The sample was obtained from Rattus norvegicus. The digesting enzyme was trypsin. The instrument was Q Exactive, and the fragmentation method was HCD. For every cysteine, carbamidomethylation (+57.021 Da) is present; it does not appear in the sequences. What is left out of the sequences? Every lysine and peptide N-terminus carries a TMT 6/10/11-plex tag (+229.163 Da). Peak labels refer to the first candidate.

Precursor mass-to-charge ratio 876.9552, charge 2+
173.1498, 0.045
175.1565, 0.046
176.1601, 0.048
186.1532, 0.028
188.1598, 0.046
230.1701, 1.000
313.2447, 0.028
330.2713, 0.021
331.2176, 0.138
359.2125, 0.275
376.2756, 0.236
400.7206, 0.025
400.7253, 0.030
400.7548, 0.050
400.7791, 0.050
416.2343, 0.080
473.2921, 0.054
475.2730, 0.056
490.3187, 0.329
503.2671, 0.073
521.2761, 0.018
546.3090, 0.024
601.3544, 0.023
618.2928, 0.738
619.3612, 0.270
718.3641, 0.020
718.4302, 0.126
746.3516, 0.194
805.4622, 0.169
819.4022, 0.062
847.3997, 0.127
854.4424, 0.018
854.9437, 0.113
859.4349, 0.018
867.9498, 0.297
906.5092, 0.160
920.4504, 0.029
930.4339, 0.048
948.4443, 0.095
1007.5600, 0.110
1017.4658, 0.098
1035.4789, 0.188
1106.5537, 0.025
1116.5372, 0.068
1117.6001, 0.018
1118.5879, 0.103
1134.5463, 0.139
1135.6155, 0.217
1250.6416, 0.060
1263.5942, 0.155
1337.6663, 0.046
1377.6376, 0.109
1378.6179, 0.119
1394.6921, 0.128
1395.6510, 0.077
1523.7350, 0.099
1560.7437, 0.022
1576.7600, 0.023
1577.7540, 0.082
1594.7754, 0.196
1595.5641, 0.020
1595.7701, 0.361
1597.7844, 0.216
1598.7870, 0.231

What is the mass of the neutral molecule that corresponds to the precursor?
The calculation (m/z − 1.00728) × 2 returns 1751.896 Da.

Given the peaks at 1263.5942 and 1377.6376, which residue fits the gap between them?
The observed gap, 114.0434, agrees with the residue mass of asparagine (N), 114.0429.

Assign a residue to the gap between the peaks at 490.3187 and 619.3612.
Between the peaks lies a gap of 129.0425, matching glutamate (E), for which the residue mass is 129.0426.

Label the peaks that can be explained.
ion	m/z
whole tag	230.1701
a1	331.2176
b1	359.2125
y1	376.2756
b2	416.2343
y2-NH3	473.2921
a3	475.2730
y2	490.3187
b3	503.2671
y3-H2O	601.3544
b4	618.2928
y3	619.3612
y4	718.4302
b5	746.3516
y5	805.4622
a6	819.4022
b6	847.3997
precursor-H2O 2+	867.9498
y6	906.5092
a7	920.4504
b7-H2O	930.4339
b7	948.4443
y7	1007.5600
b8-H2O	1017.4658
b8	1035.4789
a9	1106.5537
b9-H2O	1116.5372
y8-H2O	1117.6001
y8-NH3	1118.5879
b9	1134.5463
y8	1135.6155
y9	1250.6416
b10	1263.5942
y10	1337.6663
b11	1377.6376
y11	1394.6921

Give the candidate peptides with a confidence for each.
1. EGSDQTTSVENK, probability 99%

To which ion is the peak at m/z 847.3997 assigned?
m/z 847.3997 is b6: the first 6 residues (EGSDQT), charge 1+.